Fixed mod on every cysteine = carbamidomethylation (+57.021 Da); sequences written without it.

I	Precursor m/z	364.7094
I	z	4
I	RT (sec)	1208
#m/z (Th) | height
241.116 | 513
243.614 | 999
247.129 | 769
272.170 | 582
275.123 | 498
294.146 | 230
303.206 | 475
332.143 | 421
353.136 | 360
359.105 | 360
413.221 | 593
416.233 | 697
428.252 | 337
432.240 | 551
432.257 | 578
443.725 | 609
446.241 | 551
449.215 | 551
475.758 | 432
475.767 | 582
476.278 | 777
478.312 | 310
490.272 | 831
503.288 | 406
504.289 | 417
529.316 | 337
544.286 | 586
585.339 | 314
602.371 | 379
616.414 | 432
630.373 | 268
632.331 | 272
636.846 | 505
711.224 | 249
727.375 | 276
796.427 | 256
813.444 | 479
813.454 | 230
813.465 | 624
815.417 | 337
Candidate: AIAIHHPNVAEKR (0.99)
Molecular formula: C64H106N22O17
Calculated monoisotopic mass: 1454.8106 Da
Precursor mass error: -1.5 ppm
Matched intensity: 19%
Cleavages seen: 7 of 12
Species: Achromobacter lyticus
Precursor neutral mass: 1454.808 Da
Order taken from the database: A1-I4, P7-N8, K12-R13
Ion assignments:
544.29,y9^2
432.26,y3
303.21,y2
475.76,y8^2
503.29,y4
602.37,y5
585.34,y5-NH3
796.43,y7-NH3
813.45,y7

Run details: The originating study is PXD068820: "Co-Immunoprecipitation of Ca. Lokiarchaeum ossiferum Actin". The origin of the sample is Candidatus Lokiarchaeum ossiferum. Sample conditions: material: formaldehyde-crosslinked cell lysate; treatment: anti-Lokiactin antibody pull-down; extract: immunoprecipitation, on-bead digest. The protease here was trypsin. MS used: timsTOF HT.